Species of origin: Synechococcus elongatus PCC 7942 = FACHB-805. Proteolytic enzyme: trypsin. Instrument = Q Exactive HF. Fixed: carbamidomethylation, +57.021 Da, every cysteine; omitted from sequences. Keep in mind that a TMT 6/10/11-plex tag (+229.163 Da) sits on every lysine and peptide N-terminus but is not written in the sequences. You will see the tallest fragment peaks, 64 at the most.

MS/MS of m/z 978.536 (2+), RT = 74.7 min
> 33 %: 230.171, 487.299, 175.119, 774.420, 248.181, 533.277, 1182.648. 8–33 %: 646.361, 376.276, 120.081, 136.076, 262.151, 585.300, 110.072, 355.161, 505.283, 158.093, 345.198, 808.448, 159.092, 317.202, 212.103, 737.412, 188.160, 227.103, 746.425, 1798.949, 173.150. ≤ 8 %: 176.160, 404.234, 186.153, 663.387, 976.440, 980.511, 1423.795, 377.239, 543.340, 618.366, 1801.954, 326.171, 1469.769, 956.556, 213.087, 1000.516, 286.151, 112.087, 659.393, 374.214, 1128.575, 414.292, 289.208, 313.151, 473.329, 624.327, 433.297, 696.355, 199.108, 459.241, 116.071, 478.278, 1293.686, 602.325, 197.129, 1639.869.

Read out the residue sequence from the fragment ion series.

With m/z 978.536 and charge 2+, the precursor has a neutral mass of 1955.057 Da.

y ladder as read from the C-terminus, with water plus a proton (19.018) as the base:
y1 175.119: +156.101 = R
y3 374.214: +199.095 = a gap consistent with A + Q
y4 487.299: +113.085 = L/I
y5 602.325: +115.026 = D
y? 956.556: +354.231 = a stretch that the mass alone does not identify
y? 1182.648: +226.092 = a gap consistent with E + P
y? 1423.795: +241.147 = a gap consistent with L/I + Q
y? 1639.869: +216.074 = a gap consistent with D + T, or E + S
From the final y ion to the full peptide (MH+): 316.20 = S with the terminal +229.16

b series, read from the N-terminus, starting from a proton (1.007):
b1 317.202: +316.195 = S with the terminal +229.16
b2 404.234: +87.032 = S
b3 533.277: +129.043 = E
b4 646.361: +113.084 = L/I
b5 774.420: +128.059 = Q
b7 1000.516: +226.096 = a gap consistent with E + P
b8 1128.575: +128.059 = Q
b? 1469.769: +341.194 = a stretch that the mass alone does not identify

The complement of y 602.325 lies 226.17 from b 1128.575: a gap consistent with L/I + L/I

Sequence with mass gaps: SSELQ<226.096>Q<226.17>DL<199.095>R. L is written for L/I.

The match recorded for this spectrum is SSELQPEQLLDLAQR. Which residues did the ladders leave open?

PE weighs 226.095, for the gap of 226.096.
LL weighs 226.168, for the gap of 226.17.
AQ weighs 199.096, for the gap of 199.095.
Total: 1955.053 Da calculated, 1955.057 Da from the precursor.

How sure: near certain
Fragment assignments:
y1: 175.119
y3: 374.214
y4: 487.299
y5: 602.325
y8: 956.556
y10: 1182.648
y12: 1423.795
y14: 1639.869
b1: 317.202
b2: 404.234
b3: 533.277
b4: 646.361
b5: 774.420
b7: 1000.516
b8: 1128.575
b11: 1469.769
y1-NH3: 158.093
y2-NH3: 286.151
y5-NH3: 585.300
y11-NH3: 1293.686
a1: 289.208
a3: 505.283
a4: 618.366
a5: 746.425
internal-PE-CO: 199.108
internal-PE: 227.103
internal-QPE: 355.161
internal-PEQLLD: 696.355
Imm-R-NH3: 112.087
whole tag: 230.171